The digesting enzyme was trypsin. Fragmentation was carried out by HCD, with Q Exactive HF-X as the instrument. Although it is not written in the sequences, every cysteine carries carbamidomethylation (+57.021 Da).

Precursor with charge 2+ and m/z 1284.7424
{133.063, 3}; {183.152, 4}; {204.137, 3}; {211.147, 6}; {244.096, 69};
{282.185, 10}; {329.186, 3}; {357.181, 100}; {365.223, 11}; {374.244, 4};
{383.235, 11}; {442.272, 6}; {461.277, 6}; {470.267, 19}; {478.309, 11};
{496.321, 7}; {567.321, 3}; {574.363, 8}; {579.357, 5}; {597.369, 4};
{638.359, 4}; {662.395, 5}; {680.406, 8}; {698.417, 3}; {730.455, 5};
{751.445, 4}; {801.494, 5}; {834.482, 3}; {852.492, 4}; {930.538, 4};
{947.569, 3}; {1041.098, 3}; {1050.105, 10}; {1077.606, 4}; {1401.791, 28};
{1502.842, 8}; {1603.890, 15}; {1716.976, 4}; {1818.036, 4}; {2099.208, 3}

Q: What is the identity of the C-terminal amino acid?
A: Residue: lysine (K).

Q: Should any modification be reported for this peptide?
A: No, none.

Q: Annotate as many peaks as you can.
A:
y2 +GK	204.137
y4 +GL	374.244
y5 +S	461.277
y6 +L	574.363
y8 +GV	730.455
y9 +A	801.494
y10 +E	930.538
y11 +F	1077.606
y14 +PNL	1401.791
y15 +T	1502.842
y16 +T	1603.890
y17 +I	1716.976
y18 +T	1818.036
y21 +PLA	2099.208
y21++	1050.105
b2 +DQ	244.096
b3 +L	357.181
b4 +I	470.267
b5 +P	567.321
b6 +L	680.406
b7 +A	751.445
b8 +T	852.492
y21-H2O++	1041.098
b6-H2O	662.395
b8-H2O	834.482
b9-H2O	947.569
a3	329.186
a4	442.272
internal IP-CO	183.152
internal IP	211.147
internal PLA	282.185
internal PLAT	383.235
internal PLATI	496.321
internal PLATIT	597.369

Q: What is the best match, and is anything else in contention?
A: DQLIPLATITTPNLFEAGVLSGLGK
Match probability: 99%

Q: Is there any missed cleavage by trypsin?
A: Missed sites: 0.